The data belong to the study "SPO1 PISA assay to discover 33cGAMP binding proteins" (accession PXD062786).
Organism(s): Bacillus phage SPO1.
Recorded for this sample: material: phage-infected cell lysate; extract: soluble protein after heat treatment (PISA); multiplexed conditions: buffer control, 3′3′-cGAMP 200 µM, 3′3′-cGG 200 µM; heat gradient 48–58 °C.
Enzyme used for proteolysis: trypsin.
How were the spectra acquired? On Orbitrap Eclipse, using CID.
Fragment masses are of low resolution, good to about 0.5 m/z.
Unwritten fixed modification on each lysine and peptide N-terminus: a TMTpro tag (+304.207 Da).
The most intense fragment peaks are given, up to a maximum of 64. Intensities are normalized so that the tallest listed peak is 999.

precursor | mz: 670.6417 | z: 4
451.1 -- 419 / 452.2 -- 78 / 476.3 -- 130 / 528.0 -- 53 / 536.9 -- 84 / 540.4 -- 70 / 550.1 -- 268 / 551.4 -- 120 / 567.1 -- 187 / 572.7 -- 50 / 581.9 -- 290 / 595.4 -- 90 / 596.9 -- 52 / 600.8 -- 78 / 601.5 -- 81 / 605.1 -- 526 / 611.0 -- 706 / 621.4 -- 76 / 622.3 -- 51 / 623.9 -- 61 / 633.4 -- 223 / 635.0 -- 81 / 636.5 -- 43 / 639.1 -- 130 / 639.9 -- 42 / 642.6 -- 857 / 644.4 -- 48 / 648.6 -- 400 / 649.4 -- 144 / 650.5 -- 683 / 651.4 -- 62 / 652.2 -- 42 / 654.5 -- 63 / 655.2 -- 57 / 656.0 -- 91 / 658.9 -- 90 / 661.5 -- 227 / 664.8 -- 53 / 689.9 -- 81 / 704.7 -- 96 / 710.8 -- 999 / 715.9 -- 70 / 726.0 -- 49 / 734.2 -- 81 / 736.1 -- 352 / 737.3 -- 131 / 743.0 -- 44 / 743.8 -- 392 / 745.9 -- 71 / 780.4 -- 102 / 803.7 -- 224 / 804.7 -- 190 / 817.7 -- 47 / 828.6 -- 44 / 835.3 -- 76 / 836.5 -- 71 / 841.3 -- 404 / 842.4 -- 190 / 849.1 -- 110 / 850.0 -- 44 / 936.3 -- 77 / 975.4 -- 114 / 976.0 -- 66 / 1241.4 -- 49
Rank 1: VKDELANIDHSIADVK
Confidence: high
Alternative assignments: nothing close
PTMs: only the fixed ones; Intensity explained: 43%; Cleavages seen: 9 of 15; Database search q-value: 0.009; Residues the ladder does not order: V1-D3, E4-L5, A6-N7, I8-D9, A13-D14
Matched peaks: 451.1 is y1; 452.2 is y1 M+1; 476.3 is b3^2+; 550.1 is y2; 581.9 is b10^3+; 611.0 is b11^3+; 648.6 is b12^3+; 689.9 is b7^2+; 710.8 is b14^3+; 736.1 is y4; 737.3 is y4 M+1; 743.8 is y11^2+; 803.7 is b9^2+; 849.1 is y5; 850.0 is y5 M+1; 936.3 is y6